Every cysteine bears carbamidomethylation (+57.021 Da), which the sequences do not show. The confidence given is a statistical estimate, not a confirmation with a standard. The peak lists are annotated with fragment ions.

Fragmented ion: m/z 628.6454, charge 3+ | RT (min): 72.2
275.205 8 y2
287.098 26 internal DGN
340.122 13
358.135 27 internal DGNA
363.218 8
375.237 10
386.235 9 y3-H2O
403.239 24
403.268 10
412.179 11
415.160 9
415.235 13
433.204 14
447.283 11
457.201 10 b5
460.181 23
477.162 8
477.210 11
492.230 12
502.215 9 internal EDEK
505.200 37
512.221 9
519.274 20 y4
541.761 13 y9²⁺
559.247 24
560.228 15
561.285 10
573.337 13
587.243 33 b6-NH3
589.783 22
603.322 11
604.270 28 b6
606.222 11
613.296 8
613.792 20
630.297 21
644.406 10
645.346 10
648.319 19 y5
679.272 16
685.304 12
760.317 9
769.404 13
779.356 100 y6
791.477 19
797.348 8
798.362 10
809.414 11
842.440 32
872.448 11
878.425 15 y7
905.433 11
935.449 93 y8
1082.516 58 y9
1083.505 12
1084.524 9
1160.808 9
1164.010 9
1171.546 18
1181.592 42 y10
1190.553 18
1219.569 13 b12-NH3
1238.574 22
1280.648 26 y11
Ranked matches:
1. VDGNAFVVFGVMEDEKK (confidence 0.99)
Intensity explained: 46%
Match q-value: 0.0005
Residues the ladder does not order: V1-A5, D14-E15

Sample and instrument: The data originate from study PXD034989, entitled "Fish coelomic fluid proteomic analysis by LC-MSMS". enzyme=trypsin. What were the spectra measured on? timsTOF Pro.